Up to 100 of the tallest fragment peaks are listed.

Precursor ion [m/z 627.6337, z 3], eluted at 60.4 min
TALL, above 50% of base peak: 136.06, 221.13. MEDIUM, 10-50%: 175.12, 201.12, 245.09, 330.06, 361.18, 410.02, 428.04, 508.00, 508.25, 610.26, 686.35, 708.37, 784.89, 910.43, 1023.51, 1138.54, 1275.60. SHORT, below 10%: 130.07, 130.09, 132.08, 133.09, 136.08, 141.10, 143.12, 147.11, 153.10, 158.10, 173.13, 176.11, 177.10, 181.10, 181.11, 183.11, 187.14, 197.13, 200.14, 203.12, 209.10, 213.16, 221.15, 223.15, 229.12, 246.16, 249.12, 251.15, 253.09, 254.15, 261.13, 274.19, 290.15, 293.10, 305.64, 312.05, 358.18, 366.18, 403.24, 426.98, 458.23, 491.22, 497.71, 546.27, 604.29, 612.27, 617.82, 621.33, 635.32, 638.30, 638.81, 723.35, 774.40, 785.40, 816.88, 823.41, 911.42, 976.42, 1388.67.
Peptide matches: {"TFPM[+15.9949]LHDLSDSLFADR": "99%"}
PTMs: oxidation on M4; Molecular formula: C83H125N21O27S; Calculated monoisotopic mass: 1879.8774 Da; Cleavages seen: 13 of 15; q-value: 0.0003
Assignments: 175.12 y1; 290.15 y2; 361.18 y3; 181.10 y3^2+; 508.25 y4; 621.33 y5; 708.37 y6; 823.41 y7; 910.43 y8; 1023.51 y9; 1138.54 y10; 1275.60 y11; 638.30 y11^2+; 1388.67 y12; 816.88 y14^2+; 249.12 b2; 158.10 y1-17; 491.22 y4-17; 784.89 y14-64^2+; 221.13 a2; 173.13 int(LS-28); 183.11 int(LS-18); 201.12 int(LS); 223.15 int(LH-28); 229.12 int(DL); 245.09 int(PM[+15.9949]); 251.15 int(LH); 253.09 int(HD); 261.13 int(M[+15.9949]L); 358.18 int(PM[+15.9949]L); 366.18 int(LHD); 610.26 int(PM[+15.9949]LHD); 723.35 int(PM[+15.9949]LHDL)

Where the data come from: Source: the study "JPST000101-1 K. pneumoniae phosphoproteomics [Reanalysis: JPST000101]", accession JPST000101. The sample was prepared from Klebsiella pneumoniae. Phosphoproteomics of bacteria using a phosphopeptide enrichment protocol designed to identify over 1000 phosphopeptides from a single bacterial sample, used to define serine/threonine phosphorylation motifs. Sample details: extract: phosphopeptide enrichment. Proteolytic enzyme: trypsin. What were the spectra measured on? TripleTOF 5600.